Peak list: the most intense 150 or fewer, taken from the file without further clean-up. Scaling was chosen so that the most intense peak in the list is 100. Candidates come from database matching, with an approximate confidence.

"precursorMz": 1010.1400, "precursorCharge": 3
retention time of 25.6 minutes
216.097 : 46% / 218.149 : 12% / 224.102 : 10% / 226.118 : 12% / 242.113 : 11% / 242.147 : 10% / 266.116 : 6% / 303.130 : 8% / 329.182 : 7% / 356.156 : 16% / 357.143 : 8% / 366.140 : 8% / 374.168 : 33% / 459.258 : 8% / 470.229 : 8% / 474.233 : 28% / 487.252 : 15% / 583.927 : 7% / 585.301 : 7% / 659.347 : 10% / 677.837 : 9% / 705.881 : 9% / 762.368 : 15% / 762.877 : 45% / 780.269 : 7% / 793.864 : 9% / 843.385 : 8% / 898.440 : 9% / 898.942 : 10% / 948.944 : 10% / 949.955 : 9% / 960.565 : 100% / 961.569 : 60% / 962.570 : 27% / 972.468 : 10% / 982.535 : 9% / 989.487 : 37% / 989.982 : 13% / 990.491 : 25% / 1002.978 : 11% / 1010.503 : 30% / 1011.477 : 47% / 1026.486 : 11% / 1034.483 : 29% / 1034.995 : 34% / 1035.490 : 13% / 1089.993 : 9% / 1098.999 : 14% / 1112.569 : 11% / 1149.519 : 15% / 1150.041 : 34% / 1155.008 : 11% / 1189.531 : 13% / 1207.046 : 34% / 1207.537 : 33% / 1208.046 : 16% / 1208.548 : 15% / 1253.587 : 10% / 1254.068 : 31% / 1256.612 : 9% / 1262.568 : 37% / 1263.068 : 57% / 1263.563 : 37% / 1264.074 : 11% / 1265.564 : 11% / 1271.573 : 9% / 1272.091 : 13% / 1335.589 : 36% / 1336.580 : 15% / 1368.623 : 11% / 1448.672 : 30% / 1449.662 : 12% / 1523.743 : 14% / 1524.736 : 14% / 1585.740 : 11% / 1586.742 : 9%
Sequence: ASTNIQDTEGNTPLHLAC(cam)DEERVEEAK as its M+1 isotope (prob. 90%)
Molecular formula: C123H199N37O50S; Monoisotopic mass: 3026.3887 Da; Backbone bonds with an ion: 13 of 26; Organism: Homo sapiens; Order not fixed by the main ion series: A1-N4, G10-N11, P13-L14, A17-D19, E20-E25, A26-K27
Peak labels: 218.149 y2; 989.487 y8; 1335.589 y11; 1448.672 y12; 1585.740 y13; 898.440 y15++; 948.944 y16++; 1034.483 y18++; 1098.999 y19++; 1149.519 y20++; 1207.046 y21++; 374.168 b4; 487.252 b5; 329.182 y3-H2O; 972.468 y8-NH3; 1089.993 y19-H2O++; 1262.568 y22-NH3++; 242.113 b3-H2O; 356.156 b4-H2O; 357.143 b4-NH3; 470.229 b5-NH3; 459.258 a5; 216.097 internal TN; 242.147 internal IQ; 303.130 internal STN; 898.942 y15++ M+1; 990.491 y8 M+1; 1207.537 y21++ M+1; 1208.046 y21++ M+2; 1208.548 y21++ M+3; 1263.068 y22-NH3++ M+1; 1263.563 y22-NH3++ M+2; 1264.074 y22-NH3++ M+3; 1586.742 y13 M+1

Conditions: This sample is of Homo sapiens origin. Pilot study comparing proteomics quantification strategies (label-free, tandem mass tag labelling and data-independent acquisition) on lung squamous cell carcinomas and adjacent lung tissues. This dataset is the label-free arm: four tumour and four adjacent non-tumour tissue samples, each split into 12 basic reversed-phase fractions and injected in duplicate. The sample: material: lung tissue; clinical group: adjacent non-tumor lung; method: label-free LC-MS/MS, Q Exactive, basic reversed-phase fractionation; fraction: bRPLC fraction 01. Digestion enzyme: trypsin. Fragmentation was done with HCD.